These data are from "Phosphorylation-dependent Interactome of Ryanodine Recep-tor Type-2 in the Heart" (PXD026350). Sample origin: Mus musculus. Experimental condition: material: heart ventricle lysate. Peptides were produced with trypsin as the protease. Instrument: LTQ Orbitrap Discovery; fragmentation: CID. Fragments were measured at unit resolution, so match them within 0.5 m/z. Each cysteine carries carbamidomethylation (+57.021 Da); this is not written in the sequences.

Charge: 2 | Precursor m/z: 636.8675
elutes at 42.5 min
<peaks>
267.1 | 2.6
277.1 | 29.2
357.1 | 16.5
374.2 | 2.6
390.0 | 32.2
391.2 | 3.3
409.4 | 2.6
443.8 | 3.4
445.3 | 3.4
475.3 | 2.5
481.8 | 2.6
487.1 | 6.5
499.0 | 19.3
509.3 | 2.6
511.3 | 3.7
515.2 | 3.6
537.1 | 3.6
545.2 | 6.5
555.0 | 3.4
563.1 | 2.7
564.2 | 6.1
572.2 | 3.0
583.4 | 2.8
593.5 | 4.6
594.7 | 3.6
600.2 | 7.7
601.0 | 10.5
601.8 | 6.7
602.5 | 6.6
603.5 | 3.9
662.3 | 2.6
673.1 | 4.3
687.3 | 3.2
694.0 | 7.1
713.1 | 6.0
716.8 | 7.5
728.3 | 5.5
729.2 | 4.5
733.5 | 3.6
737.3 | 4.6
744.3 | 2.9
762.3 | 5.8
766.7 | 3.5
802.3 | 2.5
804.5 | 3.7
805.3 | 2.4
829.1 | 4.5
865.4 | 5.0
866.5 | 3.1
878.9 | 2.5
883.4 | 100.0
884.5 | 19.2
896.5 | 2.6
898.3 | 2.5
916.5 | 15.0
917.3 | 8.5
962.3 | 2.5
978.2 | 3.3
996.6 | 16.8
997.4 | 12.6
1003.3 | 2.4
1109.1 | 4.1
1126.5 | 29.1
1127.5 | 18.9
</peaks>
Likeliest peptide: IM[Dioxidation]IPLKTSPLQ [fair]
Observed mass: 1271.720 Da
Fragment ions: 357.1 is y3; 545.2 is y5; 883.4 is y8; 996.6 is y9; 499.0 is y9++; 277.1 is b2; 390.0 is b3; 487.1 is b4; 600.2 is b5; 728.3 is b6; 916.5 is b8; 1126.5 is b10; 865.4 is y8-H2O; 391.2 is b3 13C; 884.5 is y8 13C; 917.3 is b8 13C; 997.4 is y9 13C; 1127.5 is b10 13C